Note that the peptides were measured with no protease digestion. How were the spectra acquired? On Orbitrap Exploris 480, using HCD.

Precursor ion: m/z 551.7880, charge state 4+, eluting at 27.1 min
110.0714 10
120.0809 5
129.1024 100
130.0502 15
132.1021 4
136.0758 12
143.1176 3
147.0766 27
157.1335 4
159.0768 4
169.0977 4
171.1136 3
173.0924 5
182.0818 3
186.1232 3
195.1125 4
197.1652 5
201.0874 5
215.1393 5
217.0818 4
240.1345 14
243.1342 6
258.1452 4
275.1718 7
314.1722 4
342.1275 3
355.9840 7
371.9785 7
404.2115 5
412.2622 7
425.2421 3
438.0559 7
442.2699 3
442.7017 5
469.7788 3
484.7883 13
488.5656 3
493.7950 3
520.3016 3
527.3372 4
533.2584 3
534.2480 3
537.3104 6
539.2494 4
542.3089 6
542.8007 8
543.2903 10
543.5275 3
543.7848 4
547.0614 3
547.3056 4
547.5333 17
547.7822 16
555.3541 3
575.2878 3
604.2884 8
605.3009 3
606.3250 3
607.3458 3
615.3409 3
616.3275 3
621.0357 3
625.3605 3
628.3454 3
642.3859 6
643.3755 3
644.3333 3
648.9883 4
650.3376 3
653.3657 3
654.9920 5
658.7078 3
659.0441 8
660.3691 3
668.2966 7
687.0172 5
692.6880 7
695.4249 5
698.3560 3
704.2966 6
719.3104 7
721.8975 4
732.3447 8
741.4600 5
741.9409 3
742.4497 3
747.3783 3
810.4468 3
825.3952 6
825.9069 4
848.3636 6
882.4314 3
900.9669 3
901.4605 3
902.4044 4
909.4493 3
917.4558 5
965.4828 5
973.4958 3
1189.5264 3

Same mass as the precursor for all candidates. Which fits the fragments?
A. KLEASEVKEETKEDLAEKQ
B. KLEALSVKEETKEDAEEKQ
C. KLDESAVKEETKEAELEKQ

Answer: B

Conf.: 0.99
Fragment ions: 130.0502 (y1-NH3); 147.0766 (y1); 258.1452 (y2-NH3); 275.1718 (y2); 314.1722 (internal LEA); 404.2115 (y3); 425.2421 (b4-NH3); 442.2699 (b4); 488.5656 (y12^3); 533.2584 (y4); 539.2494 (y9^2); 547.5333 (parent-NH3^4); 547.7822 (parent-NH3^4+i); 555.3541 (b5); 604.2884 (y5); 606.3250 (b11-NH3^2); 625.3605 (b6-NH3); 642.3859 (b6); 654.9920 (y17^3); 668.2966 (y11^2); 692.6880 (y18^3); 719.3104 (y6); 732.3447 (y12^2); 741.4600 (b7); 825.3952 (y14^2); 848.3636 (y7); 900.9669 (b16^2); 901.4605 (b16^2+i); 917.4558 (y16^2); 965.4828 (b17^2); 1189.5264 (y10-NH3)